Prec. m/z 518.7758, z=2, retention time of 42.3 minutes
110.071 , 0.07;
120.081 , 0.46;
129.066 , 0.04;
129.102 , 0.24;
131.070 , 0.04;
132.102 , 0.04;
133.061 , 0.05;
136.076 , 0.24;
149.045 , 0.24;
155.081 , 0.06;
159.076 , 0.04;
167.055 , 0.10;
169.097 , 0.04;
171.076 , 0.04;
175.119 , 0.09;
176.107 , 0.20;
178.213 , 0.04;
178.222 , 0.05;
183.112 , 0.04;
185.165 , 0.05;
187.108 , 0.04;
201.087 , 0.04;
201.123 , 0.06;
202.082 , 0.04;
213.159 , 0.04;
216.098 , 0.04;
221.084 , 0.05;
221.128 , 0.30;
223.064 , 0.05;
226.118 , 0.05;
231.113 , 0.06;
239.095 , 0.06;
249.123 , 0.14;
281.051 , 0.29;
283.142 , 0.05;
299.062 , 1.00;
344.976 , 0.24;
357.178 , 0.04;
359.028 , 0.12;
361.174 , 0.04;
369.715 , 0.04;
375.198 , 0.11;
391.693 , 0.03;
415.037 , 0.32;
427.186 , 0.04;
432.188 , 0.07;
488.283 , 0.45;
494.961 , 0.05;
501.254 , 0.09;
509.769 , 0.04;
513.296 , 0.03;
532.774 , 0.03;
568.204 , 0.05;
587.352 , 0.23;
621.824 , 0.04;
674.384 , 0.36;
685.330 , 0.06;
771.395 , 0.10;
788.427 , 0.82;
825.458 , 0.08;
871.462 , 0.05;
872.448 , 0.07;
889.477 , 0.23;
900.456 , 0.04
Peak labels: y1 = 175.119, y3 = 375.198, y4 = 488.283, y5 = 587.352, y6 = 674.384, y7 = 788.427, y8 = 889.477, b2 = 249.123, y7-NH3 = 771.395, y8-H2O = 871.462, y8-NH3 = 872.448, b2-H2O = 231.113, b4-H2O = 432.188, a2 = 221.128, precursor-H2O 2+ = 509.769, int SV-H2O = 169.097, int VI-CO = 185.165, int SV = 187.108, int AE = 201.087, int NS = 202.082, int VI = 213.159, int TN = 216.098, Imm-F = 120.081
Ranking:
1) FTNSVIAER (99%)
PTMs: none
Elemental formula: C45H73N13O15
Theoretical neutral mass: 1035.5349 Da
Mass error: +2.1 ppm
Explained intensity: 46%
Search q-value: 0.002
Measured neutral mass: 1035.537 Da
Order not shown by the fragments: A7-E8

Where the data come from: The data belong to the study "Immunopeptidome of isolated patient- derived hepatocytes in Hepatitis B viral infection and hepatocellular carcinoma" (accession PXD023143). The origin of the sample is Homo sapiens. Sample conditions: extract: HLA-I bound peptides (immunoprecipitation). Was there a digestion step? No, the peptides were measured without protease treatment. The spectra come from Orbitrap Fusion Lumos, and fragmentation was by HCD.